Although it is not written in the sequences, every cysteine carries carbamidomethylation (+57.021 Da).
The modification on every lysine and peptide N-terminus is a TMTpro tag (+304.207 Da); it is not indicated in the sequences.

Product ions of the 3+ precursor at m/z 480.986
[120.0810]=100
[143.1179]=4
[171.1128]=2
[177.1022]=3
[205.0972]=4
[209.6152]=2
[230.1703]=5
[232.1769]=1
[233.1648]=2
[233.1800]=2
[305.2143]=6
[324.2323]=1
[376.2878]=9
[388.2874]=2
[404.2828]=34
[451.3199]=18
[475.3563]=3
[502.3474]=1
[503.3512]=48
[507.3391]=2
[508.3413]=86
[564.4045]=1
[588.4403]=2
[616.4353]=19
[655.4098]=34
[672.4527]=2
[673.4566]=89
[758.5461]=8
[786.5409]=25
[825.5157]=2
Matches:
1. VVIGLFGK - firm, 99%
Matched intensity: 96%; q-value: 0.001; Taxon: Python bivittatus
Fragment annotation: 120.08 immonium F, 143.12 internal IG-28, 171.11 internal IG, 177.10 internal FG-28, 205.10 internal FG, 305.21 intact tag, 376.29 a1, 404.28 b1, 451.32 y1, 475.36 a2, 503.35 b2, 508.34 y2, 588.44 a3, 616.44 b3, 655.41 y3, 673.46 b4, 758.55 a5, 786.54 b5, 825.52 y5

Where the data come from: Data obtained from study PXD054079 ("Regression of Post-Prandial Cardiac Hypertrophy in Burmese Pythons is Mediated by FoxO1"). The specimen is from Python bivittatus. The protein sample was treated with trypsin for digestion. Acquired on Q Exactive HF-X. The peak lists were processed by MaxQuant, which moves fragments of known charge to their 1+ m/z.